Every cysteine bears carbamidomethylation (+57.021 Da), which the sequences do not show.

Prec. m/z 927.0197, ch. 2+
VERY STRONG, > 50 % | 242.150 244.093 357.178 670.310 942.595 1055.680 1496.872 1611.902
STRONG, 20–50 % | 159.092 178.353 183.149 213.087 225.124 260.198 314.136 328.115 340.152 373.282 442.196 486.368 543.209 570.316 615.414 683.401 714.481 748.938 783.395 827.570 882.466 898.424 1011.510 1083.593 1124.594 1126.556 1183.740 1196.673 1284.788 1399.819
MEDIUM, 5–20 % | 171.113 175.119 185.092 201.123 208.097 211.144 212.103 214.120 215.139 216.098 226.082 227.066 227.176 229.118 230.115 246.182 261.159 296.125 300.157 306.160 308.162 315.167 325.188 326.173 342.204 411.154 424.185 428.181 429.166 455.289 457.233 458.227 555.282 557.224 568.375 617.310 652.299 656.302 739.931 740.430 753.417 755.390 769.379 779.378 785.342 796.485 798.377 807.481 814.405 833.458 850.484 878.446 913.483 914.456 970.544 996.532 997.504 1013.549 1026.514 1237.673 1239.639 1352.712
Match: LQDPDTQLDIVELLIK
Assignment confidence: 99%
Mods: none
Bond coverage: 13 of 15
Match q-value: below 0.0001
Precursor neutral mass: 1852.025 Da
Order not shown by the fragments: L1-Q2, I15-K16
Annotated peaks: y2 at 260.198; y3 at 373.282; y4 at 486.368; y5 at 615.414; y6 at 714.481; y7 at 827.570; y8 at 942.595; y9 at 1055.680; y10 at 1183.740; y11 at 1284.788; y12 at 1399.819; y13 at 1496.872; y13²⁺ at 748.938; y14 at 1611.902; b2 at 242.150; b3 at 357.178; b6 at 670.310; b7 at 798.377; y13-H2O²⁺ at 739.931; y13-NH3²⁺ at 740.430; b2-NH3 at 225.124; b3-NH3 at 340.152; b6-H2O at 652.299; int DP-CO at 185.092; int LD-CO at 201.123; int TQ-H2O at 212.103; int DP at 213.087; int QD-CO at 216.098; int LL at 227.176; int LD at 229.118; int TQ at 230.115; int QD at 244.093; int PDT-H2O at 296.125; int PDT at 314.136; int DPD at 328.115; int LDI at 342.204; int DPDT at 429.166; int PDTQ at 442.196; int IVEL at 455.289; int DIVE at 457.233; int DTQL at 458.227; int PDTQL at 555.282

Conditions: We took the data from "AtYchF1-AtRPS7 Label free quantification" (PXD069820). Derived from Arabidopsis thaliana. Recorded for this sample: material: whole seedlings; time: 11 days old. Proteins were proteolysed with trypsin. The instrument was Orbitrap Fusion Lumos, and the fragmentation method was HCD.